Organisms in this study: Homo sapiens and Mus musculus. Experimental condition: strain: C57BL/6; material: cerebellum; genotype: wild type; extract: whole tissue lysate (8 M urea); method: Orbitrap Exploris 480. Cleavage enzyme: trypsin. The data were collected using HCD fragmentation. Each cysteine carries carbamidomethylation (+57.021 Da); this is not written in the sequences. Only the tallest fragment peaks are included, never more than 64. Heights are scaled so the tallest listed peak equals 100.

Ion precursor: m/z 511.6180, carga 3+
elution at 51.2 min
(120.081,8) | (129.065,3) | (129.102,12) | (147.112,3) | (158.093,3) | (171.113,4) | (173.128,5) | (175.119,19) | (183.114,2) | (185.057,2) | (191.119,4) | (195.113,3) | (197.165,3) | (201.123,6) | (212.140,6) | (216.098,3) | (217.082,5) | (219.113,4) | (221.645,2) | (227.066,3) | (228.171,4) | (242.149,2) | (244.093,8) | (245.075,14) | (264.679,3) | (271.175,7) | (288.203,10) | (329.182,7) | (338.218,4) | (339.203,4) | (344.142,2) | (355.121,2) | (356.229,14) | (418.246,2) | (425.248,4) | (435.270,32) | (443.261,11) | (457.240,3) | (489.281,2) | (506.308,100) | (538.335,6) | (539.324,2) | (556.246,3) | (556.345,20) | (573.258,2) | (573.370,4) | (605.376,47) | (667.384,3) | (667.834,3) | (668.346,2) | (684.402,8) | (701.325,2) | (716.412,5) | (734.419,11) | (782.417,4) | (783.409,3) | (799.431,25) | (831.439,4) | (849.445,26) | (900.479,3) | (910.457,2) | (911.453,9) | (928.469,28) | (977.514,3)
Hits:
  KVQSLQDEVAFLR (confident)
Mods: none | Theoretical neutral mass: 1531.8358 Da | Intensity explained: 88% | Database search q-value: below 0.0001 | Residues whose order the peaks leave open: K1-V2
Fragment assignments: 120.08: imm. F; 158.09: y1-NH3; 171.11: internal-VA; 173.13: internal-SL-CO; 175.12: y1; 183.11: internal-SL-H2O; 191.12: internal-AF-CO; 201.12: internal-SL; 216.10: internal-QS; 217.08: internal-DE-CO; 219.11: internal-AF; 227.07: internal-DE-H2O; 228.17: b2; 242.15: internal-LQ; 244.09: internal-QD; 245.08: internal-DE; 271.18: y2-NH3; 288.20: y2; 329.18: internal-QSL; 338.22: b3-H2O; 339.20: b3-NH3; 356.23: b3; 418.25: y3-NH3; 425.25: b4-H2O; 435.27: y3; 443.26: b4; 457.24: internal-QSLQ; 489.28: y4-NH3; 506.31: y4; 538.34: b5-H2O; 539.32: b5-NH3; 556.35: b5; 605.38: y5; 684.40: b6; 716.41: y6-H2O; 734.42: y6; 799.43: b7; 831.44: y7-H2O; 849.45: y7; 900.48: a8; 910.46: b8-H2O; 911.45: b8-NH3; 928.47: b8; 977.51: y8